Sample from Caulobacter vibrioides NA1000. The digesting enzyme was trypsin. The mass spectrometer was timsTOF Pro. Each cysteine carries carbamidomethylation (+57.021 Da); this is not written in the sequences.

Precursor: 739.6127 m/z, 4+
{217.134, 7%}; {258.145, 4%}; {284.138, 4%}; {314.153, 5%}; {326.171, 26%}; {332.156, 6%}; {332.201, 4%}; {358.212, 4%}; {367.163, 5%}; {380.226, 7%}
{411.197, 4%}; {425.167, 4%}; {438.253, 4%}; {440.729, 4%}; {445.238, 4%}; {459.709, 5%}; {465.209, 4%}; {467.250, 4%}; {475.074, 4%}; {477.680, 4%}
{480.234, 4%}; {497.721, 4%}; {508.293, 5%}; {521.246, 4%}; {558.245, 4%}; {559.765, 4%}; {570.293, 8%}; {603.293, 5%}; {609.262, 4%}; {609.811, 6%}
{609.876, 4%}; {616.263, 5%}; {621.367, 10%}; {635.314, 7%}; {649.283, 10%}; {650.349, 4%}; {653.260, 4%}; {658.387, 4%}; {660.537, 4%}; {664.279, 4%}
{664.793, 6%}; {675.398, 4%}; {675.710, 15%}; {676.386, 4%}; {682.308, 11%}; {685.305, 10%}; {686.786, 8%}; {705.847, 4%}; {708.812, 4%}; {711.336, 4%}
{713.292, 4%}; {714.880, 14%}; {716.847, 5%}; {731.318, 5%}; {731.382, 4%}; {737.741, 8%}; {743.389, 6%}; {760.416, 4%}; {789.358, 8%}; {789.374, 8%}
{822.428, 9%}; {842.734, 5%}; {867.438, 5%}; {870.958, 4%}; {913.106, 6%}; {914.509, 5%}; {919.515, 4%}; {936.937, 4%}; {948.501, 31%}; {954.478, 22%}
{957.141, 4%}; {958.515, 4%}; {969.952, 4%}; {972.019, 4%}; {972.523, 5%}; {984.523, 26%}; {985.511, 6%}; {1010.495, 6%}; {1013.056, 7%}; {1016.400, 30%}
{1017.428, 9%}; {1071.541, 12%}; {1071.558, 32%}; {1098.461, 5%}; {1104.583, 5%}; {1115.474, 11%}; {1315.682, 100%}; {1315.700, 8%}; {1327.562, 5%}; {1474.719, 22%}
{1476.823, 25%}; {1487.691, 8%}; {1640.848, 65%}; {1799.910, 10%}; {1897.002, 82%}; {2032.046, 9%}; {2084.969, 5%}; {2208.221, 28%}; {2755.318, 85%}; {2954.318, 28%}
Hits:
* SIGDMERPAGSDVPDLPFSPEHLAYVR: 0.90
PTMs: none
Molecular formula: C130H199N35O42S
Error: -0.5 ppm
Share of listed intensity explained: 36%
Cleavages seen: 11 of 26
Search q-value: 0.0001
Protein: Cell elongation specific D,D-transpeptidase (CCNA_01615, A0A0H3C8J0)
Location: 494-520
Protein's organism: Caulobacter vibrioides
Order not fixed by the main ion series: S1-I2, D4-R7, P8-V13, P14-D15, P20-H22, A24-R27
Interpreted peaks: 508.293 y4, 621.367 y5, 984.523 y8, 1071.558 y9, 609.811 y10^2, 1315.682 y11, 714.880 y12^2, 1640.848 y14, 2755.318 y25, 258.145 b3, 789.358 b7, 326.171 internal PDL, 358.212 internal LPF, 570.293 internal PDLPF